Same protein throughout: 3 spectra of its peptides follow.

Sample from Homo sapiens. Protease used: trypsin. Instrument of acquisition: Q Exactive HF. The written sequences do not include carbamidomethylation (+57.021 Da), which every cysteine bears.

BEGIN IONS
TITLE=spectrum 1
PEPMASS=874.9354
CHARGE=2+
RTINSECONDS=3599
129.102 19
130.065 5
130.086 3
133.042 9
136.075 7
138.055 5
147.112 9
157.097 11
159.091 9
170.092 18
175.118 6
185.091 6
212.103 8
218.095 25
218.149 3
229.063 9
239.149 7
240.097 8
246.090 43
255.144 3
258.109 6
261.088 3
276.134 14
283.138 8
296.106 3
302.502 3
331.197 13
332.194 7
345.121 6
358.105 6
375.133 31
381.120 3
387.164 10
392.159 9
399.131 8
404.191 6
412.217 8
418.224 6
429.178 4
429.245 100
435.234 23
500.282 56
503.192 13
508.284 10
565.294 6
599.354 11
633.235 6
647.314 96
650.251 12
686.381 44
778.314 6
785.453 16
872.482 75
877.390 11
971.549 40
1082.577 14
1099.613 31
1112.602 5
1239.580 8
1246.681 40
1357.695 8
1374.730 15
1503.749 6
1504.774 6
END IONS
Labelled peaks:
147.112: y1
218.149: y2
332.194: y3
429.245: y4
500.282: y5
599.354: y6
686.381: y7
785.453: y8
872.482: y9
971.549: y10
1099.613: y11
1246.681: y12
1374.730: y13
246.090: b2
375.133: b3
503.192: b4
650.251: b5
778.314: b6
877.390: b7
129.102: y1-H2O
130.086: y1-NH3
412.217: y4-NH3
1082.577: y11-NH3
1357.695: y13-NH3
229.063: b2-NH3
358.105: b3-NH3
633.235: b5-NH3
218.095: a2
212.103: internal-PN
240.097: internal-EQ-H2O
258.109: internal-EQ
261.088: internal-ME
276.134: internal-QF
283.138: internal-APN
404.191: internal-QFQ
Sequence: NMEQFQVSVSVAPNAK
ID confidence: almost certain, 99%

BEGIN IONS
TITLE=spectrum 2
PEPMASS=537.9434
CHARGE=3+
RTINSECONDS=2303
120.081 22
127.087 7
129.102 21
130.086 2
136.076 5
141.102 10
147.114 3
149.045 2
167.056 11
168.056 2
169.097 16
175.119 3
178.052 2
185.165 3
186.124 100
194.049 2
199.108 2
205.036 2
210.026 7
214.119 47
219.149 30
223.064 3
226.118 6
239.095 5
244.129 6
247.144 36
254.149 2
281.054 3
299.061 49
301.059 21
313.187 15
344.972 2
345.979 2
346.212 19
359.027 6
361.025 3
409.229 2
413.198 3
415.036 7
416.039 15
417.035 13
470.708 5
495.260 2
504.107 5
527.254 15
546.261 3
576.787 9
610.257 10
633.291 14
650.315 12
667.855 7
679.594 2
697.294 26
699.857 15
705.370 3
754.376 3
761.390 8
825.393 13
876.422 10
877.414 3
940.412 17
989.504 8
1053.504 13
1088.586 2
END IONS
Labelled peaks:
175.119: y1
610.257: y6
697.294: y7
825.393: y8
413.198: y8(2+)
940.412: y9
470.708: y9(2+)
1053.504: y10
527.254: y10(2+)
576.787: y11(2+)
650.315: y12(2+)
699.857: y13(2+)
214.119: b2
313.187: b3
546.261: y6-CH4SO
633.291: y7-CH4SO
761.390: y8-CH4SO
876.422: y9-CH4SO
989.504: y10-CH4SO
667.855: y13-CH4SO(2+)
186.124: a2
219.149: internal-VF-CO
244.129: internal-DK
247.144: internal-VF
346.212: internal-VVF
120.081: immonium F
Sequence: NVVFVIDKSGSM[+15.9949]SGR
ID confidence: almost certain, 99%

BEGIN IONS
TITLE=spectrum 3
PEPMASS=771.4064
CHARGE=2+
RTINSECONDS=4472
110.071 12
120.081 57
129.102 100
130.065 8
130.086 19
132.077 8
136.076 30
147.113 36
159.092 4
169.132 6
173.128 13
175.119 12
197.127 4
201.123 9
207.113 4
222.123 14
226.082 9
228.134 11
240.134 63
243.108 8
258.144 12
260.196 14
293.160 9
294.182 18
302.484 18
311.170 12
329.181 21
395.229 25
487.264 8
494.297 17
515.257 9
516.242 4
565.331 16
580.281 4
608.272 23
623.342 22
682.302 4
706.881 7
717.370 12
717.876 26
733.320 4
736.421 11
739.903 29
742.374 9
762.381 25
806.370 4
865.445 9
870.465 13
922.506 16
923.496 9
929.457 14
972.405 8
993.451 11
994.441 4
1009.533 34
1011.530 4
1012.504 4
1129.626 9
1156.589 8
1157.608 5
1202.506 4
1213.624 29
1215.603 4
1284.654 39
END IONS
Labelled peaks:
147.113: y1
294.182: y2
395.229: y3
494.297: y4
623.342: y5
736.421: y6
922.506: y7
1009.533: y8
1156.589: y9
1213.624: y10
1284.654: y11
706.881: y12(2+)
258.144: b2
329.181: b3
129.102: y1-H2O
130.086: y1-NH3
240.134: b2-H2O
311.170: b3-H2O
515.257: b5-H2O
516.242: b5-NH3
173.128: internal-VT-CO
201.123: internal-VT
120.081: immonium F
159.092: immonium W
Sequence: EKAGFSWIEVTFK
ID confidence: almost certain, 99%

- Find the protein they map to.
  Inter-alpha-trypsin inhibitor heavy chain H4 (ITIH4, Q14624).

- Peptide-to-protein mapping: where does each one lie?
  NMEQFQVSVSVAPNAK (124-139), NVVFVIDKSGSMSGR (274-288), EKAGFSWIEVTFK (776-788).

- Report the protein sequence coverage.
  44 of 930 residues, which is 5%.